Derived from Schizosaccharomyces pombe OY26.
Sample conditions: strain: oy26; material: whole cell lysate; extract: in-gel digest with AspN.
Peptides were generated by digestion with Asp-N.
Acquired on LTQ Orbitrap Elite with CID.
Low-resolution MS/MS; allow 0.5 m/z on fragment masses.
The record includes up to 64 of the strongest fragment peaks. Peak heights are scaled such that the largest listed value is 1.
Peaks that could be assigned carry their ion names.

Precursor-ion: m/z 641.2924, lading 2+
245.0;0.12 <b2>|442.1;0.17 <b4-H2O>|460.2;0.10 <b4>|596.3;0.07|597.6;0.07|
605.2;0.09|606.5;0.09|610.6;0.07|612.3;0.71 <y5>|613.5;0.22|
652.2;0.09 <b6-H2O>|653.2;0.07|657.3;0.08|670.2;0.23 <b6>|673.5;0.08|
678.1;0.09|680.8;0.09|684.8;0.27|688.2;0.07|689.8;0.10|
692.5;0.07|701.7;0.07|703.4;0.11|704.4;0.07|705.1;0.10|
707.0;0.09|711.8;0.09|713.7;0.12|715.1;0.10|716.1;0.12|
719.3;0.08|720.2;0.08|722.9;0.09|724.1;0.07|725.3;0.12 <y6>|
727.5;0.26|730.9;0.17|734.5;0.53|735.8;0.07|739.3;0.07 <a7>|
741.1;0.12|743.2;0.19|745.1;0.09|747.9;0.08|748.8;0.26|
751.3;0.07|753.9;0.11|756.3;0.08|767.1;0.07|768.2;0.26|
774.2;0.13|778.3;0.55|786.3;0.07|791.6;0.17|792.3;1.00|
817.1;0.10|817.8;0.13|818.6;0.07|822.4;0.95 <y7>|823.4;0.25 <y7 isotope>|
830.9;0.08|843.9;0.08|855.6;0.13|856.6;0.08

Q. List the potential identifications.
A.
#1 DESQPIPEVHM, probability 0.99

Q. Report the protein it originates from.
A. Sterol-4-alpha-carboxylate 3-dehydrogenase erg26, decarboxylating (erg26, O43050), residues 131 to 141.